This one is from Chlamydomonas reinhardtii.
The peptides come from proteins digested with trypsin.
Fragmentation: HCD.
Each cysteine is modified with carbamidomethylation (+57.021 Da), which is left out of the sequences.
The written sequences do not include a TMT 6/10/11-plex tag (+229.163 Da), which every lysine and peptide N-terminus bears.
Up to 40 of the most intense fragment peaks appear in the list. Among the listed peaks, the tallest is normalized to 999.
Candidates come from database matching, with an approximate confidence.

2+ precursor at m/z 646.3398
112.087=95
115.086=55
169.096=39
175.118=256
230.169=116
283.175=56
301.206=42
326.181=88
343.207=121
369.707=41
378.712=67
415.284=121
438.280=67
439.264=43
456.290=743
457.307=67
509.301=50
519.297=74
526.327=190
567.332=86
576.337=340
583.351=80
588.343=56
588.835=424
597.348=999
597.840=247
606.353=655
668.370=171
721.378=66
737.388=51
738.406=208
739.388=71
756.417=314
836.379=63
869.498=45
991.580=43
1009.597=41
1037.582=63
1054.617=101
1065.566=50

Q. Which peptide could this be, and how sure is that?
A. ARS[Phospho]PDLPAR
Match confidence: 0.99

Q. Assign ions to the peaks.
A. 175.118: y1, 343.207: y3, 456.290: y4, 668.370: y6, 301.206: b1, 457.307: b2, 836.379: b5, 326.181: y3-NH3, 438.280: y4-H2O, 439.264: y4-NH3, 737.388: y7-H3PO4, 526.327: b3-H3PO4, 738.406: b5-H3PO4, 369.707: b5-H3PO4²⁺, 597.348: p-H3PO4²⁺, 169.096: internal PA, 112.087: Imm-R-NH3, 230.169: whole tag

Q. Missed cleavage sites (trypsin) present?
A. Missed after R2; count 1.

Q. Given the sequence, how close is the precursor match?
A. From the calculated m/z, 646.3397, an error of +0.2 ppm follows.

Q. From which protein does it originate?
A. DUF4476 domain-containing protein (CHLRE_10g424600v5, A0A2K3D9F4), residues 911 to 919.